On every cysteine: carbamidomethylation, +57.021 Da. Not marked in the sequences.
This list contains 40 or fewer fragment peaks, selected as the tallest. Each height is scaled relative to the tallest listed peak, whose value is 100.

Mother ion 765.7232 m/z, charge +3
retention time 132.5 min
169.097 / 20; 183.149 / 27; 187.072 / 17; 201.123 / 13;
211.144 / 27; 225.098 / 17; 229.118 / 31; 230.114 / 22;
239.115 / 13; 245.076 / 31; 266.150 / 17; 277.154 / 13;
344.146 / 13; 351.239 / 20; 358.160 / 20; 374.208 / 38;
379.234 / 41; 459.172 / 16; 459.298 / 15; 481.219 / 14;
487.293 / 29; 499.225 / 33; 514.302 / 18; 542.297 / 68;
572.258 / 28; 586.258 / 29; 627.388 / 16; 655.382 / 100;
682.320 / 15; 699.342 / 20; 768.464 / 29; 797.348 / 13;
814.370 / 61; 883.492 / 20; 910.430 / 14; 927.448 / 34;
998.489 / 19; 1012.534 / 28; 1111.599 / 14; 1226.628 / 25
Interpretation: PAPIYILDEVDAALDLSHTQN
Confidence in the match: very strong, 99%
Elemental formula: C102H159N25O35
Intensity explained: 96%
Backbone bonds with an ion: 16 of 20
Taxon: Homo sapiens
Order not fixed by the main ion series: P1-A2, H18-N21
Peak identities: 499.225 [y4] | 586.258 [y5] | 699.342 [y6] | 814.370 [y7] | 927.448 [y8] | 998.489 [y9] | 169.097 [b2] | 266.150 [b3] | 379.234 [b4] | 542.297 [b5] | 655.382 [b6] | 768.464 [b7] | 883.492 [b8] | 1012.534 [b9] | 1111.599 [b10] | 1226.628 [b11] | 481.219 [y4-18] | 682.320 [y6-17] | 797.348 [y7-17] | 910.430 [y8-17] | 351.239 [a4] | 514.302 [a5] | 627.388 [a6] | 183.149 [PI-28 internal] | 187.072 [DA internal] | 201.123 [LS internal] | 211.144 [PI internal] | 225.098 [SH internal] | 229.118 [LD internal] | 230.114 [TQ internal] | 239.115 [HT internal] | 245.076 [DE internal] | 277.154 [IY internal] | 344.146 [DEV internal] | 358.160 [LDE internal] | 374.208 [PIY internal] | 459.172 [DEVD internal] | 487.293 [PIYI internal]

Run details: Taxon: Homo sapiens. Experimental condition: material: cultured cells; fraction: HILIC fraction 7. Fragmentation type: HCD.